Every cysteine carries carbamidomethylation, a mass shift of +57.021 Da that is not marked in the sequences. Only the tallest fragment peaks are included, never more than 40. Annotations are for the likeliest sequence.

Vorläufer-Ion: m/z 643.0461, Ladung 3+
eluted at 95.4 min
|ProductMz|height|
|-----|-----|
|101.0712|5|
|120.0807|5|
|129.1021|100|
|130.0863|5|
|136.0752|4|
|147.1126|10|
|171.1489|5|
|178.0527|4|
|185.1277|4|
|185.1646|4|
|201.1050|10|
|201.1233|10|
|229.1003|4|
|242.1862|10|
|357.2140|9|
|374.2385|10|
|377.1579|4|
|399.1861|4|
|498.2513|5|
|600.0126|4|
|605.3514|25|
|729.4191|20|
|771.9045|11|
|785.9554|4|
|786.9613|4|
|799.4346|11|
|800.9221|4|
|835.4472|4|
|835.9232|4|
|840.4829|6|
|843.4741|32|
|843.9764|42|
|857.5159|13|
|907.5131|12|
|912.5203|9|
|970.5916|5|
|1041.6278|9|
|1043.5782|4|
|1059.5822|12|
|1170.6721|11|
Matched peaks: 147.1126 y1 +K; 374.2385 y3 +NL; 857.5159 y7; 970.5916 y8 +L; 1041.6278 y9 +A; 1170.6721 y10 +E; 729.4191 y13++ +STV; 785.9554 y14++ +L; 843.4741 y15++ +D; 907.5131 y16++ +K; 605.3514 y16+++; 242.1862 b2 +IK; 357.2140 b3 +D; 129.1021 y1-H2O; 130.0863 y1-NH3; 840.4829 y7-NH3; 101.0712 imm(Q); 843.9764 y15++ M+1
Best candidate: IKDLSTVEALQNLKNLK (prob. 99%)
Molecular formula: C85H151N23O27 | Precursor error: +0.8 ppm | Backbone bonds with an ion: 10 of 16 | Organism: Homo sapiens | Measured neutral mass: 1926.116 Da | Order not shown by the fragments: S5-V7, Q11-K14, N15-L16

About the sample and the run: The sample material stems from Homo sapiens. Digestion was done with trypsin. MS2 fragmentation method: HCD.